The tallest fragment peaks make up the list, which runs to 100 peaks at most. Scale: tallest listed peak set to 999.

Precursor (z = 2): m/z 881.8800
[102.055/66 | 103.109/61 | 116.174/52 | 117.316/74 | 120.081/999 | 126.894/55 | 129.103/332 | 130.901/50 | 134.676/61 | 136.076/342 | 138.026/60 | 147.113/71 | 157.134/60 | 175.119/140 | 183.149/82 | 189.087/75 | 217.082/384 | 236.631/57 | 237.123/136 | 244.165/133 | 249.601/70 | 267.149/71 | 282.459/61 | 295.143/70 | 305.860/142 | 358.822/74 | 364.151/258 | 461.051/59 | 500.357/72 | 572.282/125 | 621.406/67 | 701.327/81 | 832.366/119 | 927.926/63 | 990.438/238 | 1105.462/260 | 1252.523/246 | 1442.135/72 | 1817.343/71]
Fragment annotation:
  175.12 y1
  572.28 y4
  701.33 y5
  832.37 y6
  990.44 y8
  1105.46 y9
  1252.52 y10
  217.08 b2
  364.15 b3
  189.09 a2
  267.15 FF-CO internal
  295.14 FF internal
  102.06 immonium E
  120.08 immonium F
  136.08 immonium Y
Candidate: SEFFFDSAMESYFR
Match confidence: firm
Modifications: none; Elemental formula: C82H107N17O25S; Calculated monoisotopic mass: 1761.7345 Da; Bonds covered: 9 of 13; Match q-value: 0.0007; Order taken from the database: S1-E2, S7-A8, S11-F13

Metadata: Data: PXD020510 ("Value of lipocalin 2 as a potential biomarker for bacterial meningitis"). The analysed material came from Homo sapiens. Sample details: material: cerebrospinal fluid. Digestion of the proteins employed trypsin. Acquired on Q Exactive HF.